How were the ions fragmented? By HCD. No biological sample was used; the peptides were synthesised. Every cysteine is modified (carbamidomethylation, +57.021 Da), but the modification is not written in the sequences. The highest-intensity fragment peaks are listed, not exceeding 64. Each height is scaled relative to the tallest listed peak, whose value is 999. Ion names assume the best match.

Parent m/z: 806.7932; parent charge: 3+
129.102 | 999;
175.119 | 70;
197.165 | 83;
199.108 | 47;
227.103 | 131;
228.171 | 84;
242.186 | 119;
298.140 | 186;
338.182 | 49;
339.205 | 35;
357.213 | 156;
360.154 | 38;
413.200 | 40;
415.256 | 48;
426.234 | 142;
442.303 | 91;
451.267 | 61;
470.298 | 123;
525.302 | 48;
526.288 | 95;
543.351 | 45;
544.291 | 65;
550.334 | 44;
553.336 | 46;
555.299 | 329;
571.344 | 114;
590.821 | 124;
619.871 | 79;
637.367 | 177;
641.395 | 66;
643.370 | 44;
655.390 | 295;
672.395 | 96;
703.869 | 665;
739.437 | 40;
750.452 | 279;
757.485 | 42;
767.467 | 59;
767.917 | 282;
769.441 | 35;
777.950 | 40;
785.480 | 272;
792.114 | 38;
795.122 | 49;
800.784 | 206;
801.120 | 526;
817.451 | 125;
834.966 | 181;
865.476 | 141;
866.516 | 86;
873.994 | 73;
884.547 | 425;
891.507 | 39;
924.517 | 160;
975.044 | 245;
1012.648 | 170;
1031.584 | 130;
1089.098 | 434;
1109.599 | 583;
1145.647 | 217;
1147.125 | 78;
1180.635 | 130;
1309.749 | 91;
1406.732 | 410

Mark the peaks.
175.119 y1 +R
338.182 y2 +Y
451.267 y3 +I
550.334 y4 +V
637.367 y5 +S
750.452 y6 +L
865.476 y7 +D
1109.599 y9 +PF
555.299 y9^2
1180.635 y10 +A
590.821 y10^2
1406.732 y12 +PE
703.869 y12^2
767.917 y13^2 +K
817.451 y14^2 +V
873.994 y15^2 +I
924.517 y16^2 +T
975.044 y17^2 +T
1031.584 y18^2 +L
1089.098 y19^2 +D
1145.647 y20^2 +I
242.186 b2 +KI
357.213 b3 +D
470.298 b4 +L
571.344 b5 +T
672.395 b6 +T
785.480 b7 +I
884.547 b8 +V
1012.648 b9 +K
619.871 b11^2 +PE
655.390 b12^2 +A
834.966 b15^2 +PFD
891.507 b16^2 +L
339.205 b3-18
553.336 b5-18
767.467 b7-18
442.303 a4
543.351 a5
757.485 a7
800.784 p-18^3
801.120 p-17^3
199.108 int(PE-28)
227.103 int(PE)
228.171 int(VK)
298.140 int(PEA)
360.154 int(PFD)
415.256 int(TTIV)
426.234 int(KPEA)

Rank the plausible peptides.
1) KIDLTTIVKPEAPFDLSVIYR (confidence 99%)

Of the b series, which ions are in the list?
b2, b3, b4, b5, b6, b7, b8, b9, b11, b12, b15 and b16.

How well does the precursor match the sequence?
The calculated m/z is 806.7929, so the error is +0.3 ppm.

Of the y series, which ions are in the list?
y1, y2, y3, y4, y5, y6, y7, y9, y10, y12, y13, y14, y15, y16, y17, y18, y19 and y20.

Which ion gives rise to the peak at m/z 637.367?
The ion y5 gives the peak at m/z 637.367; it corresponds to the last 5 residues (SVIYR), charge 1+.